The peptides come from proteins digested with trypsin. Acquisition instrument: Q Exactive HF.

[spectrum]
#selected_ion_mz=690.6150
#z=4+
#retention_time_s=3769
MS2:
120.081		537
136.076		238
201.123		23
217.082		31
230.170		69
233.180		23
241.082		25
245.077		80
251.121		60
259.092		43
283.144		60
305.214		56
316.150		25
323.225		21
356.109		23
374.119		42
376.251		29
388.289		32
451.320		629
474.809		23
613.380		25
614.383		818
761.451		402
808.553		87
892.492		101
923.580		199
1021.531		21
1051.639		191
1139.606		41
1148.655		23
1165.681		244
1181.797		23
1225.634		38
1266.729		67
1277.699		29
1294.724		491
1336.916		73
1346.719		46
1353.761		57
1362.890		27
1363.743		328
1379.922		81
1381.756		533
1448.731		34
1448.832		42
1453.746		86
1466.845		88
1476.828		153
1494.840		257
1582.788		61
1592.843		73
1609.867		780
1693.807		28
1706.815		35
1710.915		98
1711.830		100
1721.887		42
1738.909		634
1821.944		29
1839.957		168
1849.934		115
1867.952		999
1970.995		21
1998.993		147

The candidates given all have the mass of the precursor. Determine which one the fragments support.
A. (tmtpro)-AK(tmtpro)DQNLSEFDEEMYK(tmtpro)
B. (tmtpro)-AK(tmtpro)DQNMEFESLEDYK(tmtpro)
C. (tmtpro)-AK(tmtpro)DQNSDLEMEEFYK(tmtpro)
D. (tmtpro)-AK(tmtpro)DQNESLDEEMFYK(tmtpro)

D fits best.

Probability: 99%
Peak identities:
120.08	immonium F
136.08	immonium Y
201.12	int SL
217.08	int ES
241.08	int EE-H2O
245.08	int DE
259.09	int EE
305.21	cleaved tag
316.15	int SLD
356.11	int DEE-H2O
374.12	int DEE
376.25	b1
451.32	y1
614.38	y2
761.45	y3
808.55	b2
892.49	y4
923.58	b3
1021.53	y5
1051.64	b4
1148.66	b5-NH3
1165.68	b5
1266.73	a6
1277.70	b6-NH3
1294.72	b6
1353.76	a7
1363.74	b7-H2O
1381.76	b7
1466.85	a8
1476.83	b8-H2O
1494.84	b8
1592.84	b9-NH3
1609.87	b9
1710.92	a10
1721.89	b10-NH3
1738.91	b10
1839.96	a11
1849.93	b11-H2O
1867.95	b11
1971.00	a12
1998.99	b12